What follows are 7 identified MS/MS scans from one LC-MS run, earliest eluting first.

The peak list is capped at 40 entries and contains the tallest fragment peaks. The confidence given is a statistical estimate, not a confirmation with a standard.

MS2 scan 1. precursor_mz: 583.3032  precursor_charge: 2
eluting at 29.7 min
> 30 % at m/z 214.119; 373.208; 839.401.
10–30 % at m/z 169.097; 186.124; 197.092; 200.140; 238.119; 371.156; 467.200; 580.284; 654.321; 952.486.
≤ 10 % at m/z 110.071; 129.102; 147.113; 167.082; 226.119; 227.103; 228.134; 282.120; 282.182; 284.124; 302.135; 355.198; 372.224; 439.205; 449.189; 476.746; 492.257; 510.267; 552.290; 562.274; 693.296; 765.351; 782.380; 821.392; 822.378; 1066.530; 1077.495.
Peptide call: VNIGQGSHPQ(deam)K
Confidence: confident, 99%
Other contenders: none in contention
Modifications: deamidation on Q10; Formula: C49H80N16O17; Monoisotopic mass: 1164.5887 Da; Explained intensity: 70%; Cleavages seen: 8 of 10; Protein match: Filamin-B (FLNB, O75369); Protein positions: 734-744
Peak annotations:
mz,ion
110.071,H immonium
129.102,y1-H2O
147.113,y1
186.124,a2
197.092,b2-NH3
200.140,internal-NI-CO
214.119,b2
227.103,internal-PQ(deam)
228.134,internal-NI
282.120,internal-GSH
355.198,y3-H2O
373.208,y3
476.746,y9++
492.257,y4-H2O
510.267,y4
654.321,y6
765.351,y7-NH3
782.380,y7
821.392,y8-H2O
822.378,y8-NH3
839.401,y8
952.486,y9
1066.530,y10

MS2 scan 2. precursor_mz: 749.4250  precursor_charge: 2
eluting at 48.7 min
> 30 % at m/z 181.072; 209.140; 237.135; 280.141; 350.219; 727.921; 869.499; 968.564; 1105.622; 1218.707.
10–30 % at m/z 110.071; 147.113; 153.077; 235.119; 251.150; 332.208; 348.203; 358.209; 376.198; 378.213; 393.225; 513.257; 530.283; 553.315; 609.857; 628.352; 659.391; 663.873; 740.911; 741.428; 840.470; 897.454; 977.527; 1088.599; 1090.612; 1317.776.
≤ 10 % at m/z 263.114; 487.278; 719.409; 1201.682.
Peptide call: (carb)-HVLHVQLNRPNK
Confidence: confident, 99%
Other contenders: none in contention
Modifications: carbamylation on the N-terminus; Formula: C65H108N24O17; Monoisotopic mass: 1496.8324 Da; Explained intensity: 74%; Cleavages seen: 8 of 11; Protein match: Delta(3,5)-Delta(2,4)-dienoyl-CoA isomerase, mitochondrial (ECH1, Q13011); Protein positions: 66-77
Peak annotations:
mz,ion
110.071,H immonium
147.113,y1
153.077,a1
181.072,b1
209.140,internal-HV-CO
237.135,internal-HV
251.150,internal-LH
280.141,b2
350.219,internal-VLH
358.209,y3
393.225,b3
530.283,b4
553.315,y9++
609.857,y10++
628.352,y5
659.391,y11++
740.911,parent-NH3++
869.499,y7
968.564,y8
1088.599,y9-NH3
1105.622,y9
1201.682,y10-NH3
1218.707,y10
1317.776,y11

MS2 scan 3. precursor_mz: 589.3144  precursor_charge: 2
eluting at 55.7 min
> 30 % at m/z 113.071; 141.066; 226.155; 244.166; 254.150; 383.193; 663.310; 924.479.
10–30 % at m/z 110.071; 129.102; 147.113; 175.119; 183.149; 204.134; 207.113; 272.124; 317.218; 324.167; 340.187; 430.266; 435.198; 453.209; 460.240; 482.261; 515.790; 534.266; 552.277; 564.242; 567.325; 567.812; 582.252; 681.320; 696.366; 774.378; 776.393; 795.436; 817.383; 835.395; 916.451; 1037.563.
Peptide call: (carb)-PIEVEHSVPK
Confidence: confident, 99%
Other contenders: none in contention
Modifications: carbamylation on the N-terminus; Formula: C52H84N14O17; Monoisotopic mass: 1176.6139 Da; Explained intensity: 66%; Cleavages seen: 9 of 9; Protein match: Insulin-like growth factor 2 mRNA-binding protein 3 (IGF2BP3, O00425); Protein positions: 67-76
Peak annotations:
mz,ion
110.071,H immonium
113.071,a1
129.102,y1-H2O
141.066,b1
147.113,y1
226.155,a2
244.166,y2
254.150,b2
324.167,internal-HSV
383.193,b3
430.266,y4
453.209,internal-VEHS
482.261,b4
567.325,y5
696.366,y6
795.436,y7
817.383,b7-H2O
835.395,b7
916.451,b8-H2O
924.479,y8
1037.563,y9

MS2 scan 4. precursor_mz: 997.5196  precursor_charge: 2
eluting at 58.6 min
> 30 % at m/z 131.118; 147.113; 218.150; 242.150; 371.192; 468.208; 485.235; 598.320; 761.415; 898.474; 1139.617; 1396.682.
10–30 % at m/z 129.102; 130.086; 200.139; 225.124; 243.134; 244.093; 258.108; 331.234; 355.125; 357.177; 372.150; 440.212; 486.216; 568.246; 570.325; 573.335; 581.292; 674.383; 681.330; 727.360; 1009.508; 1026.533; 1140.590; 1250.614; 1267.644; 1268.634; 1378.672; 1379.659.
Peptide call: LQENLQ(deam)QLQHSTNQLAK
Confidence: probable, 90%
Other contenders: LQENLQQ(deam)LQHSTNQLAK, unlikely, 10%
Too few site-determining ions to place the modification firmly.
Modifications: deamidation on Q6; Formula: C84H140N26O30; Monoisotopic mass: 1993.0229 Da; Explained intensity: 77%; Cleavages seen: 14 of 16; Protein match: Syntaxin-12 (STX12, Q86Y82); Protein positions: 59-75
Peak annotations, taking the likeliest candidate:
mz,ion
129.102,y1-H2O
130.086,y1-NH3
147.113,y1
200.139,y2-H2O
218.150,y2
225.124,b2-NH3
242.150,b2
243.134,internal-LQ(deam)
244.093,internal-EN
258.108,internal-QE
331.234,y3
357.177,internal-ENL
371.192,b3
372.150,internal-QEN
468.208,b4-NH3
485.235,b4
486.216,internal-ENLQ(deam)
570.325,a5
573.335,y5
581.292,b5-NH3
598.320,b5
674.383,y6
727.360,b6
761.415,y7
898.474,y8
1009.508,y9-NH3
1026.533,y9
1139.617,y10

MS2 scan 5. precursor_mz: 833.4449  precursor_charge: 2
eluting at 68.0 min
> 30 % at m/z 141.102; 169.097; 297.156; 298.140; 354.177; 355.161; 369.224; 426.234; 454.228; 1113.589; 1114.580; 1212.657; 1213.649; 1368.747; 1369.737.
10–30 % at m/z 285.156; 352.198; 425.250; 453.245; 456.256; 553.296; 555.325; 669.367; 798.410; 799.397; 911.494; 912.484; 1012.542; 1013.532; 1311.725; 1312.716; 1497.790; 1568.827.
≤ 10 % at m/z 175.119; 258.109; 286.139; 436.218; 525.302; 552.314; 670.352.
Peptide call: PAQ(deam)GVVTTLENVSPPR
Confidence: confident, 99%
Other contenders: none in contention
Modifications: deamidation on Q3; Formula: C72H120N20O25; Monoisotopic mass: 1664.8733 Da; Explained intensity: 64%; Cleavages seen: 14 of 15; Protein match: Fibronectin (FN1, P02751); Protein positions: 1894-1909
Peak annotations:
mz,ion
141.102,a2
169.097,b2
175.119,y1
258.109,internal-AQ(deam)G
286.139,internal-Q(deam)GV
298.140,b3
352.198,y3-NH3
355.161,b4
369.224,y3
426.234,a5
436.218,b5-H2O
454.228,b5
456.256,y4
525.302,a6
553.296,b6
555.325,y5
669.367,y6
798.410,y7
911.494,y8
1012.542,y9
1113.589,y10
1212.657,y11
1311.725,y12
1368.747,y13
1497.790,y14
1568.827,y15

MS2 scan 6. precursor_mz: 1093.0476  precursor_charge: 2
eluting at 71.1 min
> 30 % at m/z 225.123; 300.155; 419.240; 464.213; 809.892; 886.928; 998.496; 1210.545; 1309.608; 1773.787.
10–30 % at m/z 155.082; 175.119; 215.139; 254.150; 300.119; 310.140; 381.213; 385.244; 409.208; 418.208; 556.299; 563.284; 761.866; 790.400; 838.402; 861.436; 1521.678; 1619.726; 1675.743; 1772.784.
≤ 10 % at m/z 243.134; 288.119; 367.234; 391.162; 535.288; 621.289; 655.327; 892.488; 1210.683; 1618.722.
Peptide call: Q(deam)LGLPGPPDVPDHAAYHPFR
Confidence: confident, 99%
Other contenders: none in contention
Modifications: deamidation on Q1; Formula: C101H145N27O28; Monoisotopic mass: 2184.0752 Da; Explained intensity: 57%; Cleavages seen: 12 of 19; Protein match: Inter-alpha-trypsin inhibitor heavy chain H4 (ITIH4, Q14624); Protein positions: 669-688
Peak annotations:
mz,ion
155.082,internal-PG
175.119,y1
215.139,a2
225.123,b2-H2O
243.134,b2
300.155,b3
310.140,internal-PPD
409.208,internal-PPDV
419.240,y3
464.213,internal-PGPPD
556.299,y4
563.284,internal-PGPPDV
621.289,internal-PPDVPD
655.327,y11++
790.400,y6
809.892,y14++
838.402,y15++
861.436,y7
886.928,y16++
998.496,y8

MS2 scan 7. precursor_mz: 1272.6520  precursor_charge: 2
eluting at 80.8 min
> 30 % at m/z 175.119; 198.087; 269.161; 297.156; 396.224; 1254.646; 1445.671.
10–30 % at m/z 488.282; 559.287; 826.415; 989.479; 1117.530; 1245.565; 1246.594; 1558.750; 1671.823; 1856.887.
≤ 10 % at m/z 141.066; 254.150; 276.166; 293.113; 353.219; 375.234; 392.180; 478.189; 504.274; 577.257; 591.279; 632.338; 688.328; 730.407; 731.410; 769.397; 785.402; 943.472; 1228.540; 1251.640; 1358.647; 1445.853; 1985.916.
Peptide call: (carb)-PGVVYEGQLISIQQYGHQEVTR
Confidence: confident, 99%
Other contenders: none in contention
Modifications: carbamylation on the N-terminus; Formula: C112H174N32O36; Monoisotopic mass: 2543.2769 Da; Explained intensity: 58%; Cleavages seen: 15 of 21; Protein match: Fibronectin (FN1, P02751); Protein positions: 673-694
Peak annotations:
mz,ion
141.066,b1
175.119,y1
198.087,b2
269.161,a3
276.166,y2
293.113,internal-YE
297.156,b3
375.234,y3
392.180,internal-VYE
396.224,b4
478.189,internal-YEGQ
504.274,y4
559.287,b5
632.338,y5
688.328,b6
769.397,y6
826.415,y7
989.479,y8
1117.530,y9

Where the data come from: Taxon: Homo sapiens. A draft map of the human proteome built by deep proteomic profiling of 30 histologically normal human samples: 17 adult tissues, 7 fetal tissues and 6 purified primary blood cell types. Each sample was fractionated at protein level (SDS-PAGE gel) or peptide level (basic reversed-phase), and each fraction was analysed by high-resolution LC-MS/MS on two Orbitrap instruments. The sample: clinical group: histologically normal; time: fetal; material: placenta; extract: basic reversed-phase peptide fractionation; method: basic reversed-phase fractionation, LTQ Orbitrap Elite; fraction: 21. Cleaved with trypsin. Fragmentation was carried out by HCD.